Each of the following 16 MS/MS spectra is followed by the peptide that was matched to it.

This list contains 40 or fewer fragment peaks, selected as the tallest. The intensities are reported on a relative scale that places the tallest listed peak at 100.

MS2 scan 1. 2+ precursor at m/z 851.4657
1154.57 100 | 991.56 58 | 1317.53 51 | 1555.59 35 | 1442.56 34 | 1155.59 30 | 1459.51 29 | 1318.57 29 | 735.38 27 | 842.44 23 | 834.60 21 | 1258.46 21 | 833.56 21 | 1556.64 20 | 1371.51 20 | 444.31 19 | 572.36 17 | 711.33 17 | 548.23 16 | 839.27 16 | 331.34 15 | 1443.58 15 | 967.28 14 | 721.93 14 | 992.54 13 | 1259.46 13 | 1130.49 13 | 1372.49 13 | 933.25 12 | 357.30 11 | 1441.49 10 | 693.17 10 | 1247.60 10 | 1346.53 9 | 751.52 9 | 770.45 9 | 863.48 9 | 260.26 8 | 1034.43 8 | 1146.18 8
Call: ISALYYQQYQLALK
Estimated confidence: 99%
Could also be: none close
Modifications: none; Precursor mass error: +1.8 ppm
Marked peaks: 260.26 (y2), 331.34 (y3), 444.31 (y4), 572.36 (y5), 735.38 (y6), 863.48 (y7), 991.56 (y8), 1154.57 (y9), 1317.53 (y10), 751.52 (y12++), 548.23 (b5), 711.33 (b6), 839.27 (b7), 967.28 (b8), 1130.49 (b9), 1258.46 (b10), 1371.51 (b11), 1442.56 (b12), 1555.59 (b13), 693.17 (b6-H2O), 357.30 (a4), 842.44 (parent-H2O++), 992.54 (y8 isotope), 1155.59 (y9 isotope), 1259.46 (b10 isotope), 1318.57 (y10 isotope), 1372.49 (b11 isotope), 1443.58 (b12 isotope), 1556.64 (b13 isotope)

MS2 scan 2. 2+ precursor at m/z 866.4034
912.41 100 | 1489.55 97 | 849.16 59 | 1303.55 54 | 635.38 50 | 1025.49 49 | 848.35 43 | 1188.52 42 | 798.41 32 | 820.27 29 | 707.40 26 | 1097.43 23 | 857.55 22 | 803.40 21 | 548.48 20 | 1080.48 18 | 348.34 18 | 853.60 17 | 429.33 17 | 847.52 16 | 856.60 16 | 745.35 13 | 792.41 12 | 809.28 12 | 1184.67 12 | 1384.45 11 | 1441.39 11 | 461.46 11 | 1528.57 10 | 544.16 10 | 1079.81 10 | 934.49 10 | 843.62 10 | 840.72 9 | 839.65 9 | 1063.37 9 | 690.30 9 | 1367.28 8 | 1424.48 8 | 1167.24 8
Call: NQWDYINYSSLGSGK
Estimated confidence: 99%
Could also be: none close
Modifications: none; Precursor mass error: +1.3 ppm
Marked peaks: 348.34 (y4), 461.46 (y5), 548.48 (y6), 635.38 (y7), 798.41 (y8), 912.41 (y9), 1025.49 (y10), 1188.52 (y11), 1303.55 (y12), 1489.55 (y13), 745.35 (y13++), 809.28 (y14++), 429.33 (b3), 544.16 (b4), 707.40 (b5), 820.27 (b6), 934.49 (b7), 1097.43 (b8), 1184.67 (b9), 1384.45 (b11), 1441.39 (b12), 1528.57 (b13), 690.30 (b5-NH3), 803.40 (b6-NH3), 1080.48 (b8-NH3), 1424.48 (b12-NH3), 792.41 (a6), 857.55 (parent-H2O++)

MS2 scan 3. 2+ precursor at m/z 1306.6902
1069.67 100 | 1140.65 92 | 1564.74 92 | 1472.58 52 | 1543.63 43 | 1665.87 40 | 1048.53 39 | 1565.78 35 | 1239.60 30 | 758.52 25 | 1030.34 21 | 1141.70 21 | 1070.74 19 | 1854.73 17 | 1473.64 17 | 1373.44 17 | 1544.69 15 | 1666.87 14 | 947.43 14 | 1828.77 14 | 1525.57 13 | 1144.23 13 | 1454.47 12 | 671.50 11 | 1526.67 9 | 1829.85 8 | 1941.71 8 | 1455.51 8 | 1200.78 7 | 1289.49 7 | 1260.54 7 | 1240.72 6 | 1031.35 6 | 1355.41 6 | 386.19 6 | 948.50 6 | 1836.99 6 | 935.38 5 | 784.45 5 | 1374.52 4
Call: IVISGDAQYTPDIVAPTLSWVNPR
Estimated confidence: 99%
Could also be: none close
Modifications: none; Precursor mass error: +0.5 ppm
Marked peaks: 386.19 (y3), 671.50 (y5), 758.52 (y6), 1069.67 (y9), 1140.65 (y10), 1239.60 (y11), 1564.74 (y14), 1665.87 (y15), 1828.77 (y16), 1144.23 (y21++), 1200.78 (y22++), 784.45 (b8), 947.43 (b9), 1048.53 (b10), 1260.54 (b12), 1373.44 (b13), 1472.58 (b14), 1543.63 (b15), 1854.73 (b18), 1941.71 (b19), 1030.34 (b10-H2O), 1355.41 (b13-H2O), 1525.57 (b15-H2O), 1836.99 (b18-H2O), 948.50 (b9 isotope), 1070.74 (y9 isotope), 1141.70 (y10 isotope), 1240.72 (y11 isotope), 1374.52 (b13 isotope), 1473.64 (b14 isotope), 1544.69 (b15 isotope), 1565.78 (y14 isotope), 1666.87 (y15 isotope), 1829.85 (y16 isotope)

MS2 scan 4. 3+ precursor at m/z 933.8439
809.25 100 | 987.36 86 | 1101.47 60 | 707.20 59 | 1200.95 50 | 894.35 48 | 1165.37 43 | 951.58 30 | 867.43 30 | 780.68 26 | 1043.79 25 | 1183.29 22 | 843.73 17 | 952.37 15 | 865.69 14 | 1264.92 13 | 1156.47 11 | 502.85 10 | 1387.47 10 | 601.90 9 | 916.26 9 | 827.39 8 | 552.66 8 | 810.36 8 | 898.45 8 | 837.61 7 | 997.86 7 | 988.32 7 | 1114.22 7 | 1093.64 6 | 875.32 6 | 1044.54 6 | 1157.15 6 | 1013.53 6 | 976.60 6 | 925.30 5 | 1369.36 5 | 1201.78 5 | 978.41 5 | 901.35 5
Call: SLAQAQDIADGIGFPLVVRPSYVLGGR
Estimated confidence: 99%
Could also be: none close
Modifications: none; Precursor mass error: +0.7 ppm
Marked peaks: 502.85 (y9++), 552.66 (y10++), 601.90 (y11++), 707.20 (y13++), 780.68 (y14++), 865.69 (y16++), 894.35 (y17++), 951.58 (y18++), 987.36 (y19++), 1043.79 (y20++), 1101.47 (y21++), 1165.37 (y22++), 1200.95 (y23++), 1264.92 (y24++), 843.73 (y24+++), 867.43 (y25+++), 827.39 (b8), 1013.53 (b10), 1183.29 (b12), 1387.47 (b14), 976.60 (b19++), 809.25 (y15++ or b8-H2O), 1156.47 (y22-NH3++ or y22-H2O++)

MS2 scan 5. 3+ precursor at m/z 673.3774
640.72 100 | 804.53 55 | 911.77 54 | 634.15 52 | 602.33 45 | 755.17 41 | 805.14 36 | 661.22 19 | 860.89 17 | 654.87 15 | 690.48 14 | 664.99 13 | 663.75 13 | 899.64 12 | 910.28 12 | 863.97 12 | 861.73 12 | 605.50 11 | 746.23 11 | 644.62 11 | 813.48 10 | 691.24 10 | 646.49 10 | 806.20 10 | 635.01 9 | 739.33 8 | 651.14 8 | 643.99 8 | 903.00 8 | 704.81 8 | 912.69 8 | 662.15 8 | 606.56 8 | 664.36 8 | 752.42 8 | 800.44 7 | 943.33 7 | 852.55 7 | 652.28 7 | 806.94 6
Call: VPTIVELGSIVHQGMVNPK
Estimated confidence: 90%
Could also be: none close
Modifications: none; Precursor mass error: +3.6 ppm
Marked peaks: 910.28 (y8), 605.50 (y11++), 634.15 (y12++), 690.48 (y13++), 755.17 (y14++), 804.53 (y15++), 860.89 (y16++), 911.77 (y17++), 640.72 (y18+++), 752.42 (b7)

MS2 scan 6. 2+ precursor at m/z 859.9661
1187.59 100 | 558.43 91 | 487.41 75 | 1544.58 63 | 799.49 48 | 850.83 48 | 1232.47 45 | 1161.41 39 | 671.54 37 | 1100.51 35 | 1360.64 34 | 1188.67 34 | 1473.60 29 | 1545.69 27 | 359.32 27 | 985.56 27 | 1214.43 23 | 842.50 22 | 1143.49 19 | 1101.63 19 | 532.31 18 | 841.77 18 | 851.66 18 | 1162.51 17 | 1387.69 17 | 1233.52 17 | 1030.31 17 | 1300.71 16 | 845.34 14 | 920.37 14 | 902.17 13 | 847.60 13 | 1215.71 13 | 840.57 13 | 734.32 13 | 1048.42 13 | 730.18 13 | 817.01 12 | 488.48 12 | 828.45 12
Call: IFASLSDWQIAQLAR
Estimated confidence: 99%
Could also be: none close
Modifications: none; Precursor mass error: +1.4 ppm
Marked peaks: 359.32 (y3), 487.41 (y4), 558.43 (y5), 671.54 (y6), 799.49 (y7), 985.56 (y8), 1100.51 (y9), 1187.59 (y10), 1300.71 (y11), 1387.69 (y12), 730.18 (y13++), 532.31 (b5), 734.32 (b7), 920.37 (b8), 1048.42 (b9), 1161.41 (b10), 1232.47 (b11), 1360.64 (b12), 1473.60 (b13), 1544.58 (b14), 1030.31 (b9-H2O), 1143.49 (b10-H2O), 1214.43 (b11-H2O), 1215.71 (b11-NH3), 850.83 (parent-H2O++), 488.48 (y4 isotope), 1101.63 (y9 isotope), 1162.51 (b10 isotope), 1188.67 (y10 isotope), 1233.52 (b11 isotope), 1545.69 (b14 isotope)

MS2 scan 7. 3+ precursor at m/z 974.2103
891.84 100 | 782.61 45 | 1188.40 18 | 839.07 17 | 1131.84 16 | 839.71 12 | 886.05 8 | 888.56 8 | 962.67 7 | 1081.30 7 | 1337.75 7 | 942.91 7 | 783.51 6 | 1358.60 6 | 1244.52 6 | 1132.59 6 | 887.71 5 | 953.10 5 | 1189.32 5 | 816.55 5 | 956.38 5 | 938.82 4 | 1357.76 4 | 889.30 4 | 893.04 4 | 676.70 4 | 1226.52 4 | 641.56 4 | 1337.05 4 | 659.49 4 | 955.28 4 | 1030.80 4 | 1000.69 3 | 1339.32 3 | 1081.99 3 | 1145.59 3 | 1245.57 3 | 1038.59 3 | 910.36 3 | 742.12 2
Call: FTPSLITTQGVVIPDTHLINANQVITK
Estimated confidence: 90%
Could also be: none close
Modifications: none; Precursor mass error: +0.7 ppm
Marked peaks: 1000.69 (y9), 782.61 (y14++), 839.07 (y15++), 888.56 (y16++), 1030.80 (y19++), 1081.30 (y20++), 1131.84 (y21++), 1188.40 (y22++), 891.84 (y25+++), 659.49 (b6), 1145.59 (b11), 1357.76 (b13)

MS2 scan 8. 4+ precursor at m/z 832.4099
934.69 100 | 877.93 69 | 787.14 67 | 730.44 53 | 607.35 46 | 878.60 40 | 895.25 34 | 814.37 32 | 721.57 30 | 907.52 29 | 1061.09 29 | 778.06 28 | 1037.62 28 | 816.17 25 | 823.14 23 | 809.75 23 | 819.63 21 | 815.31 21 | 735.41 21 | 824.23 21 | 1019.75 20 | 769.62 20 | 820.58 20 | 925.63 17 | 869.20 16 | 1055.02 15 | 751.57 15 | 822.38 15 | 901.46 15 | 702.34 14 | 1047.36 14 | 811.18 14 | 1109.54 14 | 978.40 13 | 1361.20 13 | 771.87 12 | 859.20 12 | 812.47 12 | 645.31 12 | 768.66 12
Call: DKTTLSNLSTLDGILTDPSSSETSQQPEYAK
Estimated confidence: 90%
Could also be: none close
Modifications: none; Precursor mass error: +1.7 ppm
Marked peaks: 607.35 (y5), 735.41 (y6), 721.57 (y13++), 877.93 (y16++), 934.69 (y17++), 1019.75 (y19++), 645.31 (b12++), 730.44 (b14++), 787.14 (b15++), 895.25 (b17++), 925.63 (y17-H2O++), 778.06 (b15-H2O++)

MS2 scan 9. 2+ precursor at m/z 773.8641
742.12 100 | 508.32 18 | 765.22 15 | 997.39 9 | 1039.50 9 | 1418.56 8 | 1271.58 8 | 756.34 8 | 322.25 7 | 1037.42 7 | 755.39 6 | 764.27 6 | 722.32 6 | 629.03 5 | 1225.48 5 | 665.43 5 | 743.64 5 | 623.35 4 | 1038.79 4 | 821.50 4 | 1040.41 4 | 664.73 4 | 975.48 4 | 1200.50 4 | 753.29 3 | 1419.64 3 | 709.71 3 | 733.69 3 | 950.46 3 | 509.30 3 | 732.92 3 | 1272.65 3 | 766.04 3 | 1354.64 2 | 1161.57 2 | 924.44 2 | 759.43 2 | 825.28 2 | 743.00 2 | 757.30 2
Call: KM[Oxidation]AYSEVVDGEFR
Estimated confidence: 99%
Could also be: none close
Modifications: oxidation on M2; Precursor mass error: +0.2 ppm
Marked peaks: 322.25 (y2), 508.32 (y4), 623.35 (y5), 722.32 (y6), 821.50 (y7), 950.46 (y8), 1037.42 (y9), 1200.50 (y10), 1271.58 (y11), 1418.56 (y12), 825.28 (b7), 924.44 (b8), 1039.50 (b9), 1225.48 (b11), 1354.64 (b12-H2O), 509.30 (y4 isotope), 1040.41 (b9 isotope), 1272.65 (y11 isotope), 1419.64 (y12 isotope)

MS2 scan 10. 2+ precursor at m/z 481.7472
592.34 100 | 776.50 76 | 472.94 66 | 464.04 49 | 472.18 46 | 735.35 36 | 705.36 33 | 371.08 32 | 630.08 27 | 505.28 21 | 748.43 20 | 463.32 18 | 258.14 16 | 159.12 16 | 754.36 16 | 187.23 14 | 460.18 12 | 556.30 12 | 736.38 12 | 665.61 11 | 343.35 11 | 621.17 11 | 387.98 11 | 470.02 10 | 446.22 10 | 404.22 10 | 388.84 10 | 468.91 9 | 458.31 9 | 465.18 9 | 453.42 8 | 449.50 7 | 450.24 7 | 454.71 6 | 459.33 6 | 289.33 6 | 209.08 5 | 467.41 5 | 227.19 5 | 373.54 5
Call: SVAISTDNR
Estimated confidence: 99%
Could also be: none close
Modifications: none; Precursor mass error: -3.1 ppm
Marked peaks: 289.33 (y2), 404.22 (y3), 505.28 (y4), 592.34 (y5), 705.36 (y6), 776.50 (y7), 187.23 (b2), 258.14 (b3), 458.31 (b5), 159.12 (a2), 472.94 (parent-H2O++)

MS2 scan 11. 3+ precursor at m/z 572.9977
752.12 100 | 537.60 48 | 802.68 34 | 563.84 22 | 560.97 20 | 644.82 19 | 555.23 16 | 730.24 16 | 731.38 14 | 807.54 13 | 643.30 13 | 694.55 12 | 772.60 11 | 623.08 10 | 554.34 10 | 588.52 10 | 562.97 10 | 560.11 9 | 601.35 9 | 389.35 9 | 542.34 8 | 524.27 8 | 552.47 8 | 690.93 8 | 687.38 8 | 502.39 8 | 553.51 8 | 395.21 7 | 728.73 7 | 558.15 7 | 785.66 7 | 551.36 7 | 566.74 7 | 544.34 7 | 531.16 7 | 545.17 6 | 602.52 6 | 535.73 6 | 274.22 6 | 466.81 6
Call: ITDVLFVSPEIIDKK
Estimated confidence: 90%
Could also be: none close
Modifications: none; Precursor mass error: +0.2 ppm
Marked peaks: 588.52 (y10++), 644.82 (y11++), 694.55 (y12++), 752.12 (y13++), 802.68 (y14++), 542.34 (b5), 551.36 (b10++), 524.27 (b5-H2O)

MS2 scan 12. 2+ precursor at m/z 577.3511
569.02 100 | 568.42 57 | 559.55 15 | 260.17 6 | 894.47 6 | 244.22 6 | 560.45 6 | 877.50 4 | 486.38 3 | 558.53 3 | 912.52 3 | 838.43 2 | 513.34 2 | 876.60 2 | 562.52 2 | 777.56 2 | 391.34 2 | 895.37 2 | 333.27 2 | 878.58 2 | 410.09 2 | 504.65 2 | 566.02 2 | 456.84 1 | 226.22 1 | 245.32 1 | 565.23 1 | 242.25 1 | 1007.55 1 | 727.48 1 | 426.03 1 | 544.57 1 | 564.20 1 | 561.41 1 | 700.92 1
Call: QLGGALKPELK
Estimated confidence: 99%
Could also be: none close
Modifications: none; Precursor mass error: +0.9 ppm
Marked peaks: 260.17 (y2), 486.38 (y4), 912.52 (y9), 513.34 (y10++), 838.43 (y8-NH3), 876.60 (b9-H2O), 877.50 (b9-NH3), 568.42 (parent-H2O++), 878.58 (b9-NH3 isotope)

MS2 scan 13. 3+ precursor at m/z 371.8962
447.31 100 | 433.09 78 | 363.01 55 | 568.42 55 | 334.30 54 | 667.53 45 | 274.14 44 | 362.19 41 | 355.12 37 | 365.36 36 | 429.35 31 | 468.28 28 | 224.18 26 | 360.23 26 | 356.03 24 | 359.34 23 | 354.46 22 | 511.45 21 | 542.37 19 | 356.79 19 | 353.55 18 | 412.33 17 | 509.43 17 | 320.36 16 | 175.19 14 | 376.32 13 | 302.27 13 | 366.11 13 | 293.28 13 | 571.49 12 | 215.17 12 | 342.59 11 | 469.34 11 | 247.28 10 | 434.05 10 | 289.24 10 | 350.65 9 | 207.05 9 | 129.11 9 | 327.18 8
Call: KALVVGVASNR
Estimated confidence: 99%
Could also be: none close
Modifications: none; Precursor mass error: +0.2 ppm
Marked peaks: 175.19 (y1), 289.24 (y2), 376.32 (y3), 447.31 (y4), 224.18 (y4++), 274.14 (y5++), 302.27 (y6++), 412.33 (b4), 511.45 (b5), 568.42 (b6), 667.53 (b7), 334.30 (b7++), 247.28 (b5-H2O++)

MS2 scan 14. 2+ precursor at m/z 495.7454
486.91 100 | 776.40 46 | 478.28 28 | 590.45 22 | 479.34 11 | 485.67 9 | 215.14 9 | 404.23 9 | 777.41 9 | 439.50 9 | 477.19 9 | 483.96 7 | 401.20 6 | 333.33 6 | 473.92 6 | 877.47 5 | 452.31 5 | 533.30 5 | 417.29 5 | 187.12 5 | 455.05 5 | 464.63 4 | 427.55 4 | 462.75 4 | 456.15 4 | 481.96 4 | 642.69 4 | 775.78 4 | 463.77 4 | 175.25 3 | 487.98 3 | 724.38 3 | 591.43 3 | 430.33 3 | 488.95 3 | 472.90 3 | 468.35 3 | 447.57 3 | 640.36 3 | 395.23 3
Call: LTGEGEAGTR
Estimated confidence: 99%
Could also be: none close
Modifications: none; Precursor mass error: -1.6 ppm
Marked peaks: 175.25 (y1), 333.33 (y3), 404.23 (y4), 533.30 (y5), 590.45 (y6), 776.40 (y8), 877.47 (y9), 439.50 (y9++), 215.14 (b2), 401.20 (b4), 640.36 (b7-H2O), 187.12 (a2), 486.91 (parent-H2O++), 591.43 (y6 isotope), 777.41 (y8 isotope)

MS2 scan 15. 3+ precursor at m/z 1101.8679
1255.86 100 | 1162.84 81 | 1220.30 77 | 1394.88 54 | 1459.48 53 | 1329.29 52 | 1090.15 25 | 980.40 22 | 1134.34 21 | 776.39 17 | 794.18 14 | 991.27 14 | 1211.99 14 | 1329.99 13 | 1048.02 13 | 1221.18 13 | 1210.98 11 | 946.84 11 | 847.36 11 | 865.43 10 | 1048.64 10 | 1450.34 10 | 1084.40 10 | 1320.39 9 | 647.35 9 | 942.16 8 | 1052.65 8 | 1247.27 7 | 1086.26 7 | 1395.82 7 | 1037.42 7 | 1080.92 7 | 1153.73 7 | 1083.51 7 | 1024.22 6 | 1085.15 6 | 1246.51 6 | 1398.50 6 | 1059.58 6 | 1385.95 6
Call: DTGIEMFADGATNVVTTNAYLANVAYKPNDK
Estimated confidence: 90%
Could also be: none close
Modifications: none; Precursor mass error: +1.6 ppm
Marked peaks: 991.27 (y18++), 1048.02 (y19++), 1134.34 (y21++), 1162.84 (y22++), 1220.30 (y23++), 1255.86 (y24++), 1329.29 (y25++), 1394.88 (y26++), 1459.48 (y27++), 647.35 (b6), 865.43 (b8), 980.40 (b9), 1037.42 (b10), 1153.73 (y22-H2O++), 1320.39 (y25-H2O++), 1385.95 (y26-H2O++), 1450.34 (y27-H2O++), 776.39 (b7-H2O), 847.36 (b8-H2O)

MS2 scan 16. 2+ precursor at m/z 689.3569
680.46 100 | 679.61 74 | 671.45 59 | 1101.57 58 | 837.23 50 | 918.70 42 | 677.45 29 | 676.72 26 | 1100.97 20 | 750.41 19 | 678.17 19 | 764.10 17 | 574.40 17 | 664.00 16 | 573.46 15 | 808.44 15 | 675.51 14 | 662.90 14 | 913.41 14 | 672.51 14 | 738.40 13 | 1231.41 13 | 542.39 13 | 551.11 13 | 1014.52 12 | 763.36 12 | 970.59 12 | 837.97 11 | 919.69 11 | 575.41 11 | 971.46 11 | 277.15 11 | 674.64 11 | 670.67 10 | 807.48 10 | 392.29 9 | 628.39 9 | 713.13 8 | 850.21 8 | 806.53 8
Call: IYSTYNSFAAIK
Estimated confidence: 90%
Could also be: none close
Modifications: none; Precursor mass error: +1.2 ppm
Marked peaks: 750.41 (y7), 913.41 (y8), 1014.52 (y9), 1101.57 (y10), 277.15 (b2), 628.39 (b5), 542.39 (y10-H2O++), 680.46 (parent-H2O++)

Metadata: The study's record names Bathymodiolus thermophilus and Bathymodiolus azoricus. The protease used was trypsin. The fragment scans are low resolution (about ±0.5 m/z).